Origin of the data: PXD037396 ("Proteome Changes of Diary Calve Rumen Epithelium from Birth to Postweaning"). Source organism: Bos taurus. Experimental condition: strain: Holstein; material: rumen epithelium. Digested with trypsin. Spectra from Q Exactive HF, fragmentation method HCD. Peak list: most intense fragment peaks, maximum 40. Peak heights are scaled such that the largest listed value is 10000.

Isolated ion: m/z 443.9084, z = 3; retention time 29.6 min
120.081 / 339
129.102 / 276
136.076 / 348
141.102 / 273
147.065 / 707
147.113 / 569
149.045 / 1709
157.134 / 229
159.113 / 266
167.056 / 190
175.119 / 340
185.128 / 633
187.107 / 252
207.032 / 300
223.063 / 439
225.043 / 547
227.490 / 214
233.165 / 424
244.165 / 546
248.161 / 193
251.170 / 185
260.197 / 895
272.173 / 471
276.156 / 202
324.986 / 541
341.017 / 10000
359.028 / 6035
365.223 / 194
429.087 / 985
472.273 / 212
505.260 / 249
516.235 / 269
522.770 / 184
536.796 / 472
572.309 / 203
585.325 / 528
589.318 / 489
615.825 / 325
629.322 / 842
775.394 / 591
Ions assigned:
175.119  y(1) +R
251.170  y(4)++ +GLR
365.223  y(6)++ +IN[Deamidated]
522.770  y(9)++ +EAD
572.309  y(10)++ +V
615.825  y(11)++ +S
187.107  b(2) +VS
159.113  a(2)
Sequence: VSVEADIN[Deamidated]GLRR
Certainty: 75%